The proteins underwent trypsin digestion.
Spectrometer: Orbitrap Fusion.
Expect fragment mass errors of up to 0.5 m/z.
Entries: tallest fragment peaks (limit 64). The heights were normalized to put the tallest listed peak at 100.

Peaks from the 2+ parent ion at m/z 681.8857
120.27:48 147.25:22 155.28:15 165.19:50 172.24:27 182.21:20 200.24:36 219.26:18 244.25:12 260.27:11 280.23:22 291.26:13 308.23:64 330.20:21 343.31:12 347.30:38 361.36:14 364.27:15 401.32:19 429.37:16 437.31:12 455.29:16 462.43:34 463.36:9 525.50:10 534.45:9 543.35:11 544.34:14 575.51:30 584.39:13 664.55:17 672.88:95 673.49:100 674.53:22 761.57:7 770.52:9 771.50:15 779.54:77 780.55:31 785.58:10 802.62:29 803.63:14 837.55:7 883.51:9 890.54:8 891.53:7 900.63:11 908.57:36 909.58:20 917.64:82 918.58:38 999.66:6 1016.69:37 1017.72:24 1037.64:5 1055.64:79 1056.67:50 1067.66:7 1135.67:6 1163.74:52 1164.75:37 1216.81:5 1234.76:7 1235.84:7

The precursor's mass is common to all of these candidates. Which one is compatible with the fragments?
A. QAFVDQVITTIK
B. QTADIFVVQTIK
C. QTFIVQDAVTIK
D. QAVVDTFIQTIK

Candidate A, QAFVDQVITTIK.

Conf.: almost certain
Fragment annotation:
ion	m/z
imm(F)	120.27
y(1)	147.25
a(2)	172.24
b(2)-H2O	182.21
b(2)	200.24
y(2)	260.27
b(3)-NH3	330.20
y(3)-H2O	343.31
b(3)	347.30
y(3)	361.36
b(4)-NH3	429.37
y(4)	462.43
y(4) M+1	463.36
b(5)-H2O	543.35
b(5)-NH3	544.34
y(5)	575.51
parent-H2O(2+)	672.88
y(6)	674.53
b(7)-H2O	770.52
b(7)-NH3	771.50
y(7)-NH3	785.58
y(7)	802.62
y(7) M+1	803.63
b(8)-H2O	883.51
y(8)-NH3	900.63
y(8)	917.64
y(8) M+1	918.58
y(9)-NH3	999.66
y(9)	1016.69
y(9) M+1	1017.72
y(10)	1163.74
y(10) M+1	1164.75
y(11)	1234.76
y(11) M+1	1235.84